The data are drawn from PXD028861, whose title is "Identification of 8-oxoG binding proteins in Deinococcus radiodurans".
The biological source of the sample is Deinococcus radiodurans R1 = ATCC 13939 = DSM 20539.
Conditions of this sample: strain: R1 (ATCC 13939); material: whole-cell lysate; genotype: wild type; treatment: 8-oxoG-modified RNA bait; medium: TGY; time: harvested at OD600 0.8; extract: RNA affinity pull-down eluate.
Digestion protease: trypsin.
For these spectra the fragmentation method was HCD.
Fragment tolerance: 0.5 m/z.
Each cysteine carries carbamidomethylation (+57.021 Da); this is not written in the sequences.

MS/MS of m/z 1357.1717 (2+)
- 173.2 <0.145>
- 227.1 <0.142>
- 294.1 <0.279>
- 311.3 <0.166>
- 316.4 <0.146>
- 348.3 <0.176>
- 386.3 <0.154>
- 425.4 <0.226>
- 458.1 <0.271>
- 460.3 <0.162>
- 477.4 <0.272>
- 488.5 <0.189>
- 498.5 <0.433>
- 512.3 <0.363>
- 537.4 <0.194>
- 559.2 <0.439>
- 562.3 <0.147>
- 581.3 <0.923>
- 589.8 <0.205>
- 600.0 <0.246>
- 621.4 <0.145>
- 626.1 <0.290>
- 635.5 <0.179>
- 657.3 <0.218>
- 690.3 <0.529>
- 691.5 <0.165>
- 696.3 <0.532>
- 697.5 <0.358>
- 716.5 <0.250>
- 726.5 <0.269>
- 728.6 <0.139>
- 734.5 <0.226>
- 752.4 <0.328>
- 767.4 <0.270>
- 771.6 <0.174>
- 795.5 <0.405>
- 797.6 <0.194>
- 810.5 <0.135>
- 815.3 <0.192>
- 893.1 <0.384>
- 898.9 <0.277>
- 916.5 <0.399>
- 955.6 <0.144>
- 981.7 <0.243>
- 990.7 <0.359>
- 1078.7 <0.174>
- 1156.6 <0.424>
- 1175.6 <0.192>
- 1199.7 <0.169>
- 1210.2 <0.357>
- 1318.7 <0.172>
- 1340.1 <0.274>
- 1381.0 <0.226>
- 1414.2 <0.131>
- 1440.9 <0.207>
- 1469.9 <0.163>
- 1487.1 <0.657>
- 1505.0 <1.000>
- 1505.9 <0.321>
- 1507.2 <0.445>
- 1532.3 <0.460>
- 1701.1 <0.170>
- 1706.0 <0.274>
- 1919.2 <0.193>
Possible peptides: {"[Gln->pyro-Glu]-QNNLQDVDVSIPLGTM[Oxidation]TVVTGPSGSGK": "90%"}
Calculated mass: 2712.3276 Da
Intensity explained: 26%
Bonds covered: 6 of 26
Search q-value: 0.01
Source protein: UvrABC system protein A (uvrA, Q46577)
Protein's organism: Deinococcus radiodurans
Precursor neutral mass: 2712.329 Da
Order not fixed by the main ion series: Q1-Q5, D8-I11, P12-V19, T20-S23, G24-K27
Annotated peaks:
1505.0  y(16)
581.3  b(5)
696.3  b(6)
690.3  y(8)
795.5  b(7)
1505.9  y(16)+i
767.4  a(7)
425.4  a(4)
1919.2  y(20)
348.3  y(4)
1078.7  b(10)-18